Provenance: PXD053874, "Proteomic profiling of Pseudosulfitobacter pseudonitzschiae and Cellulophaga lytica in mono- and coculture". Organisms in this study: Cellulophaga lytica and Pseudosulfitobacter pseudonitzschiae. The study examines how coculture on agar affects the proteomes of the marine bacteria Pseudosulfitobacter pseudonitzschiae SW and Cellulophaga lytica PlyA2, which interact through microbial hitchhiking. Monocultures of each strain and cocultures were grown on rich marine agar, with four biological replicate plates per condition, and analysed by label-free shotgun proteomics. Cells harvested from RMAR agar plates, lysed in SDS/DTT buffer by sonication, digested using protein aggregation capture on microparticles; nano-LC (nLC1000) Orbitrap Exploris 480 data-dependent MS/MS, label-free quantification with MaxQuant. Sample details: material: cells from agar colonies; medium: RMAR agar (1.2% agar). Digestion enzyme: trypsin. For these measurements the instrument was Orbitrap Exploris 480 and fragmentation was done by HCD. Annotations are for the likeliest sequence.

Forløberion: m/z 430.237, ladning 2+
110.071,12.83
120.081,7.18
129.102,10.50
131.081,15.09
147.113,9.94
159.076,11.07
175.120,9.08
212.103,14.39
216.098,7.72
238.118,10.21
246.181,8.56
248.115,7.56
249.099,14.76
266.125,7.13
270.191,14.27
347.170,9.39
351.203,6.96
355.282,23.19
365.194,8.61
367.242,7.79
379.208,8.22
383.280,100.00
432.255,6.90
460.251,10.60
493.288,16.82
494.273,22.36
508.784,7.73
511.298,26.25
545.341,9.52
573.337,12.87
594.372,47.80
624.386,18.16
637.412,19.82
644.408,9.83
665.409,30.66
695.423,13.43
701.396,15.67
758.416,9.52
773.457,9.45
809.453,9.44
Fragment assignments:
- y1 +R, 175.120
- y3 +GD, 347.170
- y4 +L, 460.251
- y5 +L, 573.337
- y7 +GA, 701.396
- y7(2+), 351.203
- y8 +G, 758.416
- b2 +TG, 159.076
- b3 +G, 216.098
- a2, 131.081
Top candidate: TGGALLGDR - 0.99
Calculated monoisotopic mass: 858.4559 Da | Bond coverage: 7 of 8 | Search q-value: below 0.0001 | Precursor neutral mass: 858.459 Da | Residues the ladder does not order: G7-D8
Further peaks fit a co-eluting peptide: RLIPNAIQHVK (3+, m/z 430.27): y1 147.113, y2 246.181, b2 270.191, b3 383.280, y4 511.298, b5 594.372, y5 624.386, b6 665.409, y6 695.423